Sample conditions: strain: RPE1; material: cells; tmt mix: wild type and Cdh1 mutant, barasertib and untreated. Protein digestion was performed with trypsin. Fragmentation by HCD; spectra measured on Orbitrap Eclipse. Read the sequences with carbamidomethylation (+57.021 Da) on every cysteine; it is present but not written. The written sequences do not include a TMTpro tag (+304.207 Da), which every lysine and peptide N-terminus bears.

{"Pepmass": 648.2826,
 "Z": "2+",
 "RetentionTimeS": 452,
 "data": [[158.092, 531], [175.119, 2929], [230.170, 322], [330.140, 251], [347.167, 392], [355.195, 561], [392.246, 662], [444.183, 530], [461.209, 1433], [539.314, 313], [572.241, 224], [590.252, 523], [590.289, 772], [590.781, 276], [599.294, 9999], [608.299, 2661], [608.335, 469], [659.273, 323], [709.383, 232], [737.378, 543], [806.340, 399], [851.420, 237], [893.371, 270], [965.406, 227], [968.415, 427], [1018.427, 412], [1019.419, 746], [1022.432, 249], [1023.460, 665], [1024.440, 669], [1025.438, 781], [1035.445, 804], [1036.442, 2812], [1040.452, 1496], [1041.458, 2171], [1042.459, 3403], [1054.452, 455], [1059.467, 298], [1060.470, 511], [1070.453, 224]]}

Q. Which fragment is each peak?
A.
y1	175.119
y3	347.167
y4	461.209
y5	590.252
b1	392.246
b2	539.314
y1-17	158.092
y3-17	330.140
y4-17	444.183
y5-18	572.241
y6-98	659.273
y7-98	806.340
b3-98	608.335
b4-98	737.378
b5-98	851.420
b7-98	1023.460
precursor-98^2+	599.294

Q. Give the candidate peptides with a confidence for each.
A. SFS(ph)ENGDR - 0.99

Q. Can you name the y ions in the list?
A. y1, y3, y4 and y5.

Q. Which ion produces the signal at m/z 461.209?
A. That peak, m/z 461.209, is y4: the last 4 residues (NGDR), charge 1+.

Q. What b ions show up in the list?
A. b1 and b2.